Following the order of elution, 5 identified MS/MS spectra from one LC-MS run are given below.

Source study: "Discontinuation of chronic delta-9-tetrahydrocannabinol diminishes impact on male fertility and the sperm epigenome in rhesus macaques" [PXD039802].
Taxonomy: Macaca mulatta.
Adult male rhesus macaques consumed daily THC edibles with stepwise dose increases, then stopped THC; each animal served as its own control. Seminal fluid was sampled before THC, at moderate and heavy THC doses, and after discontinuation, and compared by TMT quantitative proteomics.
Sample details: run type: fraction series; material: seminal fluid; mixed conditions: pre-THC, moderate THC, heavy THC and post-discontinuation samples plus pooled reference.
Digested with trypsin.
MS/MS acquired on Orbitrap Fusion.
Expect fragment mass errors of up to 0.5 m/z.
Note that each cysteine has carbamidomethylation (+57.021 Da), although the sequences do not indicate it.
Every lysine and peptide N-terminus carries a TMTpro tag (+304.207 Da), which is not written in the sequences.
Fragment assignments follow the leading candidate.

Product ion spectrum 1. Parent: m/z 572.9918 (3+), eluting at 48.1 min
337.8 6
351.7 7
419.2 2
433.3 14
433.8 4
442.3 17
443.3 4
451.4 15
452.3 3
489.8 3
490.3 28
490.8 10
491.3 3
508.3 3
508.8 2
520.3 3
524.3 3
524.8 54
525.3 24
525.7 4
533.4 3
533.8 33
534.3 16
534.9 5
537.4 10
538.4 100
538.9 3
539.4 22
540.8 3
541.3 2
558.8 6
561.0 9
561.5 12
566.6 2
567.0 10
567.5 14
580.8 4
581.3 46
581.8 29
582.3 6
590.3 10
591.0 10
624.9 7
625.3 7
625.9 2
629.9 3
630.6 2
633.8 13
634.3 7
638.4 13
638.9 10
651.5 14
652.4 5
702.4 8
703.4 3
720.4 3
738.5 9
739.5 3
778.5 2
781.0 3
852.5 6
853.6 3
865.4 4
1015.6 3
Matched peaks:
y1 451.4
y2 538.4
y3 651.5
y4 738.5
y5 852.5
y6 1015.6
y8++ 638.4
b1 442.3
b3 702.4
b3++ 351.7
b4 865.4
b5++ 490.3
b6++ 533.8
b8++ 633.8
y2-H2O 520.3
b6-H2O++ 524.8
b4++ or y1-H2O 433.3
prec-H2O+++ 567.0
b1 isotope 443.3
y1 isotope 452.3
y3 isotope 652.4
b3 isotope 703.4
y4 isotope 739.5
y5 isotope 853.6
Match: HPYYNSISK
Probability correct: 0.99
Formula: C67[13C]14H123N15[15N]4O21
Precursor error: +2.5 ppm
Intensity explained: 54%
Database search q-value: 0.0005

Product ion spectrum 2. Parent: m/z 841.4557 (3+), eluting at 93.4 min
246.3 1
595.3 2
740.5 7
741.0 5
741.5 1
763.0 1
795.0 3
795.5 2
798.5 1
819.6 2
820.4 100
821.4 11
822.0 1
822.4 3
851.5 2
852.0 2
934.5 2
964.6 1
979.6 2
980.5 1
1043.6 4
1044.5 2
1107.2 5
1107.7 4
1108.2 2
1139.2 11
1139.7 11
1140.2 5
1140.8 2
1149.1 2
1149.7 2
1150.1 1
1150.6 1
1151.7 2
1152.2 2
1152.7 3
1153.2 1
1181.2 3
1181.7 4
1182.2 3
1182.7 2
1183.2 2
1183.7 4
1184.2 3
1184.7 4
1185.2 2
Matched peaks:
y5 595.3
y8 934.5
y10++ 740.5
b6 1043.6
b8++ 795.0
b9++ 851.5
b14++ 1139.2
b6 isotope 1044.5
Match: VM[Oxidation]FTEDLKLPESFDAR
Probability correct: 0.90
Formula: C101[13C]14H182N22[15N]4O34S
Precursor error: +2.7 ppm
Intensity explained: 14%
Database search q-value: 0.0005

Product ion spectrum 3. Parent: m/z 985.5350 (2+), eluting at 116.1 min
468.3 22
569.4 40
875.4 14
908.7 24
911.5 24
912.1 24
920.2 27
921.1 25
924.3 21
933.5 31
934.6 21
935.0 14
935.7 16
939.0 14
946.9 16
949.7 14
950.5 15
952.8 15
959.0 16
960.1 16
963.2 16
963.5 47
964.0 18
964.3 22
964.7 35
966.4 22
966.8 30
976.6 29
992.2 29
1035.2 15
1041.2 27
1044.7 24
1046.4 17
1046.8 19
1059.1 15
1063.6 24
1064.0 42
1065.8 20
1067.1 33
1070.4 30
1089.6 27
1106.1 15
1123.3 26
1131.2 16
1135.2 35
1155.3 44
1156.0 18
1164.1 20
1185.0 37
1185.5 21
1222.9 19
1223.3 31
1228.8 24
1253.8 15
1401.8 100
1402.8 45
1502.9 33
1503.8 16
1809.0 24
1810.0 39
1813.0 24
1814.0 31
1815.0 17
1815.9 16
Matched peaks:
y9 933.5
y10 1046.8
y13 1401.8
y14 1502.9
b1 468.3
b2 569.4
b5 924.3
prec-H2O++ 976.6
y9 isotope 934.6
y13 isotope 1402.8
y14 isotope 1503.8
Match: YTPEEIAMATVTALR
Probability correct: 0.90
Formula: C81[13C]7H145N19[15N]2O27S
Precursor error: +2.0 ppm
Intensity explained: 23%
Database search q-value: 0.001

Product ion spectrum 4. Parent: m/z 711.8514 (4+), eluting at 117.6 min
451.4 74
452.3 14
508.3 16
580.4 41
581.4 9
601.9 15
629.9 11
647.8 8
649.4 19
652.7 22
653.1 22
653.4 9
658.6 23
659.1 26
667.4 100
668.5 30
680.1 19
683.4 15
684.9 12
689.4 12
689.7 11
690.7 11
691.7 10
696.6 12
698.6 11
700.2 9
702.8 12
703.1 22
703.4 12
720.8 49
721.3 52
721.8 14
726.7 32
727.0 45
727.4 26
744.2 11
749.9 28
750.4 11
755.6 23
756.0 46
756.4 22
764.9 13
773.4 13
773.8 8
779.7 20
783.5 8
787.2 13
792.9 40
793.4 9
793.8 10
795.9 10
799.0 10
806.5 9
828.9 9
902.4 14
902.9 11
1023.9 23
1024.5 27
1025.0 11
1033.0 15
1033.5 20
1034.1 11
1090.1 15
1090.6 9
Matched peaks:
y1 451.4
y2 580.4
y3 667.4
b12++ 828.9
b13++ 902.4
b15++ 1033.0
y3-H2O 649.4
b10-H2O++ 727.0
y1 isotope 452.3
y2 isotope 581.4
y3 isotope 668.5
Match: AFNAETFTFHADM[Oxidation]CTLSEK
Probability correct: 0.90
Formula: C113[13C]14H192N26[15N]4O39S2
Precursor error: +0.3 ppm
Intensity explained: 29%
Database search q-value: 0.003

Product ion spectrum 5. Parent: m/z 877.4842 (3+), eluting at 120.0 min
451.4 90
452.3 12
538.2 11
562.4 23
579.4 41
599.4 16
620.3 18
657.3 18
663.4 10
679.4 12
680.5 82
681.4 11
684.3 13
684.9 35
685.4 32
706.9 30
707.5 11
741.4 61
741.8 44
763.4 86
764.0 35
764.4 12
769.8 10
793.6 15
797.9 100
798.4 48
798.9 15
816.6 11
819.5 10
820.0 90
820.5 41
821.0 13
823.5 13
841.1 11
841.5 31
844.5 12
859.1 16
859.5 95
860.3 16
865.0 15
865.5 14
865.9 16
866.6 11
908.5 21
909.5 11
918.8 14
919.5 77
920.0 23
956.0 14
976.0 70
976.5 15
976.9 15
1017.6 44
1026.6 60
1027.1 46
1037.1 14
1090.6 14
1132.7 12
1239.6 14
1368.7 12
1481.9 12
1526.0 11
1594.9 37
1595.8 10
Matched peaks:
y1 451.4
y2 579.4
y3 680.5
y4 793.6
y5 908.5
b2 599.4
b8 1239.6
b8++ 620.3
b9 1368.7
b9++ 684.9
b10 1481.9
b10++ 741.4
b11 1594.9
b11++ 797.9
b13++ 919.5
b14++ 976.0
b15++ 1026.6
y2-NH3 562.4
y3-NH3 663.4
y7-NH3 1132.7
b15-H2O++ 1017.6
y3 isotope 681.4
y5 isotope 909.5
b11 isotope 1595.8
Match: FFPEDVAEELIQDITQK
Probability correct: 0.99
Formula: C108[13C]14H190N22[15N]4O37
Precursor error: +6.5 ppm
Intensity explained: 48%
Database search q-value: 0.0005